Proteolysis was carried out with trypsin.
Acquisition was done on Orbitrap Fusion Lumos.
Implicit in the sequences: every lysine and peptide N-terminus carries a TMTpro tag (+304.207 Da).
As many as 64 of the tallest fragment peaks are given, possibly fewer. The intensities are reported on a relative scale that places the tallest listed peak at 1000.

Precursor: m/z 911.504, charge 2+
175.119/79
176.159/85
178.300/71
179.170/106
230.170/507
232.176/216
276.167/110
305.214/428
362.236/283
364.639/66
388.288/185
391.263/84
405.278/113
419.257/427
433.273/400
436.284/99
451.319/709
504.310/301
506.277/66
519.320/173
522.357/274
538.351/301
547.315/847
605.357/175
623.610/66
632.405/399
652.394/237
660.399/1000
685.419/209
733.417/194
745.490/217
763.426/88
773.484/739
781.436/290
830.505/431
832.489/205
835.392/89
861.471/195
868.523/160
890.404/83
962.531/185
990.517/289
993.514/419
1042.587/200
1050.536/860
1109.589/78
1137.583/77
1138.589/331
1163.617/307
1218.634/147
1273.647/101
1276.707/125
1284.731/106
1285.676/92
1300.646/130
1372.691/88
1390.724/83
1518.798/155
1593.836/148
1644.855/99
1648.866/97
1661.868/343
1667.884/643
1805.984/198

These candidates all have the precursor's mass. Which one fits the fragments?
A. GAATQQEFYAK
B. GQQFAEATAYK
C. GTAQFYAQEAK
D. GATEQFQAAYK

A, that is, GAATQQEFYAK. b and y ions matched in the spectrum: 13 for A, 4 for B, 4 for C and 5 for D.

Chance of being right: 99%
Marked peaks: y1 at 451.319 | tag ion at 305.214 | b2 at 433.273 | b3 at 504.310 | b7 at 990.517 | b1 at 362.236 | y2 at 522.357 | y3 at 685.419 | y4 at 832.489 | b6 at 861.471 | b5 at 733.417 | b4 at 605.357 | b9 at 1300.646 | a2 at 405.278 | a8 at 1109.589 | b8 at 1137.583